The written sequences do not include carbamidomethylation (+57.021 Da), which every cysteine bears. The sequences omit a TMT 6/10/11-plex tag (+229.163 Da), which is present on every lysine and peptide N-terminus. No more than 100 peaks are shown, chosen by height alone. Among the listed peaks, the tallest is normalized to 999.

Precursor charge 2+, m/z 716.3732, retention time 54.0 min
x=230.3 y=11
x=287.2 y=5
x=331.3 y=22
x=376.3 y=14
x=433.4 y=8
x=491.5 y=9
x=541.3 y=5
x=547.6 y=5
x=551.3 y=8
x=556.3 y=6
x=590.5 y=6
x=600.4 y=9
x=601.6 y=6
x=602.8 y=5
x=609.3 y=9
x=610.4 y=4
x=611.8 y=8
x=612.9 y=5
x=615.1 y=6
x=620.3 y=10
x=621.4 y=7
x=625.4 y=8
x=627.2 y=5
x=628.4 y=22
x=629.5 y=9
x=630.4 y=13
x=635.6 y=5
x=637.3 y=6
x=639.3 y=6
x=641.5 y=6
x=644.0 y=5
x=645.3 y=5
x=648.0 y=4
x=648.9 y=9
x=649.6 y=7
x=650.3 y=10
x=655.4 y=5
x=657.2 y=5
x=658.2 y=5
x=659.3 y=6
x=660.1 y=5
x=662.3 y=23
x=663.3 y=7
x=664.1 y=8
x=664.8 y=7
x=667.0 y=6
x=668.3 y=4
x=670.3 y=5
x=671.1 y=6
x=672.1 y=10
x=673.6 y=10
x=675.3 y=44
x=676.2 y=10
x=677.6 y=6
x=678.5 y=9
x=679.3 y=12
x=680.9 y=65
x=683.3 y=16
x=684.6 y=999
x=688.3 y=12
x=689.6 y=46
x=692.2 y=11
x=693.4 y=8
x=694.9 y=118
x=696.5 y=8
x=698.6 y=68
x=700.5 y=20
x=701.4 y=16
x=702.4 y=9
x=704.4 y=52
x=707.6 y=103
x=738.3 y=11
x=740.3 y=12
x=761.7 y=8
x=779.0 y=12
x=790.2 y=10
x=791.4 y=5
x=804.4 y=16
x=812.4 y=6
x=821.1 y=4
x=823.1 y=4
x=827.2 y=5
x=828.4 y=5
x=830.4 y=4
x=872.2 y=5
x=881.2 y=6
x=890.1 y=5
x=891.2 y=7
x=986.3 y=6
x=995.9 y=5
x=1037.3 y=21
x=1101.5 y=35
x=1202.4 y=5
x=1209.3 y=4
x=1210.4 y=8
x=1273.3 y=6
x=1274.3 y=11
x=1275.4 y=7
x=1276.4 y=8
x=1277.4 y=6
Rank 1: TFMEM(+15.99)NGK - moderate, 70% / other - very weak, 30%
Measured neutral mass: 1430.732 Da
Peak annotations:
| m/z | ion |
|---|---|
| 331.3 | b1 |
| 707.6 | precursor-H2O²⁺ |
| 1101.5 | y7 |

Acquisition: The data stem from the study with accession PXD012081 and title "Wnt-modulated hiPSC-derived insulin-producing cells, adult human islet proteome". The sample material stems from Homo sapiens. Sample conditions: run type: fraction series; material: hiPSC-derived pancreatic endocrine cells and adult pancreatic islets (mixed in TMT pool); extract: basic pH reversed-phase peptide fraction. Enzymatic digestion was performed using trypsin. Tandem mass spectra were obtained on Orbitrap Fusion by means of CID fragmentation. Fragment masses are of low resolution, good to about 0.5 m/z.